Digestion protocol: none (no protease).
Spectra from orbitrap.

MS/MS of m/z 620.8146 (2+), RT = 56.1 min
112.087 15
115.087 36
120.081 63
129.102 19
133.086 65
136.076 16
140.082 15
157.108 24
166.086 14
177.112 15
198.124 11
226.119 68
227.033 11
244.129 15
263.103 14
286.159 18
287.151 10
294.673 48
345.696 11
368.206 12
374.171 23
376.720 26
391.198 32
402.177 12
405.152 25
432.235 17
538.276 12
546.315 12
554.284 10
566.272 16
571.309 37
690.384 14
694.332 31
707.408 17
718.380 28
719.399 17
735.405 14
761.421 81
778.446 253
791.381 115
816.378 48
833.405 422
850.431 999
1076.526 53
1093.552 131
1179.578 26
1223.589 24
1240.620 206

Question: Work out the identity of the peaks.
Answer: b6 = 850.431, b6-NH3 = 833.405, p = 1240.620, y6-H2O = 791.381, internal PQ = 226.119, imm F = 120.081, b4^2+ = 294.673, b4-NH3 = 571.309, y3 = 391.198, b5-NH3 = 718.380, y3-NH3 = 374.171, b4-NH3^2+ = 286.159, b3 = 432.235, a5 = 707.408, internal FRFD = 566.272, imm R-NH3 = 112.087, y1 = 166.086, b5 = 735.405, internal FD = 263.103, b8^2+ = 538.276, b5^2+ = 368.206, internal PQ-CO = 198.124

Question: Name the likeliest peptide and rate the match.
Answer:
#1 RQFRFDPQF [secure]

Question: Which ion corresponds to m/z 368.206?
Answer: The peak at m/z 368.206 is assigned to b5^2+, which represents the first 5 residues (RQFRF), charge 2+.